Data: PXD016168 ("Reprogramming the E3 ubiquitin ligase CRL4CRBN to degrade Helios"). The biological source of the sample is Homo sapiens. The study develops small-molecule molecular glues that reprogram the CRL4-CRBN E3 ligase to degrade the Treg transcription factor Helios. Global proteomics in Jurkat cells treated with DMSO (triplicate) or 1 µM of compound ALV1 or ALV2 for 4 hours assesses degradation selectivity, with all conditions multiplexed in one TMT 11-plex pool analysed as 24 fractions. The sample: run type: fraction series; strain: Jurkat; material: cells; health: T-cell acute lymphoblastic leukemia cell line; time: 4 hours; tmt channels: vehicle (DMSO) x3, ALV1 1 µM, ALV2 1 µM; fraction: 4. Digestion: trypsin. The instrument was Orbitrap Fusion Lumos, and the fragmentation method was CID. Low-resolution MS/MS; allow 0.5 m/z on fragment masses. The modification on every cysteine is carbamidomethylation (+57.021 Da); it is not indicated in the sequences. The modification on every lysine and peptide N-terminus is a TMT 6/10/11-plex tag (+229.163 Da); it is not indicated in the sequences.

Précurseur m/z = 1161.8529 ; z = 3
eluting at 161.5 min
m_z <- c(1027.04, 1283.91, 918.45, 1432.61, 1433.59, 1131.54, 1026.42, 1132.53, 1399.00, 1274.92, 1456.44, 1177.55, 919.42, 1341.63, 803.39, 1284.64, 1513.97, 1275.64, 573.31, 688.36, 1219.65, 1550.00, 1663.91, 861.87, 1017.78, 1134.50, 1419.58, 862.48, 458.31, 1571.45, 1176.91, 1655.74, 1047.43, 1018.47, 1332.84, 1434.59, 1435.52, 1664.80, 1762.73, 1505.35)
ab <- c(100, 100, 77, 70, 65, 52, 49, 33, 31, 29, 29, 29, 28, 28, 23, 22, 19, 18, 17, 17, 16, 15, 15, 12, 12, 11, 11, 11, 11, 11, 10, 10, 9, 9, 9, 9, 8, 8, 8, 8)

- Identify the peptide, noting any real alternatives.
  IDDDDDERENFEITDWDLQNEFNPNR
Match probability: 99%

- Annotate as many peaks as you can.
  b2 = 458.31, b3 = 573.31, b4 = 688.36, b5 = 803.39, b12 2+ = 861.87, b13 2+ or b6 = 918.45, y8 = 1018.47, b15 2+ = 1026.42, b7 = 1047.43, y9 = 1131.54, y9 isotope = 1132.53, b17 2+ = 1176.91, y20 2+ = 1283.91, y22 2+ = 1399.00, b21 2+ = 1419.58, y11 = 1432.61, y11 isotope = 1433.59, y23 2+ = 1456.44, y24-NH3 2+ = 1505.35, y24 2+ = 1513.97, b23 2+ = 1550.00, y25 2+ = 1571.45

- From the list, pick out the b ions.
  b2, b3, b4, b5, b7, b12, b15, b17, b21 and b23.

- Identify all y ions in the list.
  y8, y9, y11, y20, y22, y23, y24 and y25.

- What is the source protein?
  Tuftelin-interacting protein 11 (TFIP11, Q9UBB9), residues 14 to 39.

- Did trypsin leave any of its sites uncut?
  Yes, 1; the enzyme did not cut after R8.